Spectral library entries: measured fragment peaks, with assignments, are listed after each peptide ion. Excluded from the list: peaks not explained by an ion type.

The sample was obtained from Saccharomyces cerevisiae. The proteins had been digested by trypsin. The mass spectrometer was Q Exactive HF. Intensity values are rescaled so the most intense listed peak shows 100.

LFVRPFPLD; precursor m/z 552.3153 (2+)
- 86.097 100.00 <L/I immonium>
- 120.081 68.75 <F immonium>
- 183.149 42.75 <int. PL-CO>
- 211.144 19.95 <int. PL>
- 233.165 34.06 <a2+>
- 261.159 10.97 <b2+>
- 344.181 16.44 <y3+>
- 403.244 7.31 <int. FVR>
- 516.328 24.90 <b4+>
- 613.382 6.59 <b5+>
- 732.455 82.52 <a6+>
- 760.451 86.62 <b6+>
- 843.472 21.66 <y7+>
Estimated confidence: high